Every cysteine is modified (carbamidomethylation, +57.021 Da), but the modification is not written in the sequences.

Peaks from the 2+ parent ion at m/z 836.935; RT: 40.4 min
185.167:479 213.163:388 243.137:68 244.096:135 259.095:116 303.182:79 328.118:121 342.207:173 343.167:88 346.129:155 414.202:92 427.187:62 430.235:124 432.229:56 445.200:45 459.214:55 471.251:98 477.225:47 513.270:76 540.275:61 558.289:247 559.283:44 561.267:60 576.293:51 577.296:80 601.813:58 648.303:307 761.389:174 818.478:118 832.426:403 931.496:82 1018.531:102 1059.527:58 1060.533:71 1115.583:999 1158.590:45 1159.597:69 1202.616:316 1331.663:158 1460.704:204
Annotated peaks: 185.167 (a2) | 213.163 (b2) | 243.137 (int(IE)) | 259.095 (int(EE)) | 303.182 (y2) | 328.118 (int(EES-H2O)) | 342.207 (b3) | 346.129 (int(EES)) | 432.229 (y3) | 459.214 (int(IEES)) | 471.251 (b4) | 540.275 (b5-H2O) | 558.289 (b5) | 561.267 (y4) | 601.813 (y11 2+) | 648.303 (y5) | 761.389 (y6) | 832.426 (y7) | 931.496 (y8) | 1018.531 (y9) | 1115.583 (y10) | 1202.616 (y11) | 1331.663 (y12) | 1460.704 (y13)
Leading candidate: VIEESPSVAISEEQR
Match confidence: 99%
Mods: none; Calculated monoisotopic mass: 1671.8315 Da; Intensity explained: 80%; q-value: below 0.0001; Residues whose order the peaks leave open: V1-I2, Q14-R15
Another precursor seems to contribute: DQVAVVGQSGDLAPADK (2+, m/z 835.44): 244.096 (b2) | 343.167 (b3) | 414.202 (b4) | 430.235 (y4) | 513.270 (b5)

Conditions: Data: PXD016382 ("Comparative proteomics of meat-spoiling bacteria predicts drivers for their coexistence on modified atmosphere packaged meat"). Conditions of this sample: material: bacterial cells; medium: meat simulation medium; time: exponential growth phase. The peptides come from proteins digested with trypsin. These are HCD spectra acquired on Q Exactive HF-X.